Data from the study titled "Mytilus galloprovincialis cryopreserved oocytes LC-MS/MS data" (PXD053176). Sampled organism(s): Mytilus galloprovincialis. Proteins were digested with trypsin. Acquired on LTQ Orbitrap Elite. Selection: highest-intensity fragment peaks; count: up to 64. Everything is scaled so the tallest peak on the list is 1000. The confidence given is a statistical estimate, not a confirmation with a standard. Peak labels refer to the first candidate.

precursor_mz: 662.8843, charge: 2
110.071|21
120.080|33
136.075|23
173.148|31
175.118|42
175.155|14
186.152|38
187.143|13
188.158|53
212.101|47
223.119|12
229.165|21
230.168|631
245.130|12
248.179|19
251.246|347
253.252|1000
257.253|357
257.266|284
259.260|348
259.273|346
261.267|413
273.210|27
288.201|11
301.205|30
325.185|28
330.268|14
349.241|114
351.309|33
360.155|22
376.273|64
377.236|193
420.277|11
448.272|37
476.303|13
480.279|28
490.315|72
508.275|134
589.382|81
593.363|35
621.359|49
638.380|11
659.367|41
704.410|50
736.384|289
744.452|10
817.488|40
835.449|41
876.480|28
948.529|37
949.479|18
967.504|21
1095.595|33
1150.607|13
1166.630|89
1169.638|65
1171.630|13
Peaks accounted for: y1 +K(tmt) = 376.27, y2 +N = 490.32, y3 +V = 589.38, y4 +D = 704.41, y5 +L = 817.49, y6 +M = 948.53, b1 +(tmt)-F = 377.24, b2 +M = 508.28, b3 +L = 621.36, b4 +D = 736.38, b5 +V = 835.45, a1 = 349.24, a2 = 480.28, a3 = 593.36, MLD internal = 360.16, Imm-F = 120.08, tag ion = 230.17
Suggested sequence: (tmt)-FMLDVNK(tmt), probability 99%
Modifications: a TMT 6/10/11-plex tag on the N-terminus and a TMT 6/10/11-plex tag on K7
Molecular formula: C55[13C]8H103N11[15N]2O15S
Theoretical neutral mass: 1323.7626 Da
Species: Mytilus galloprovincialis
Neutral mass: 1323.754 Da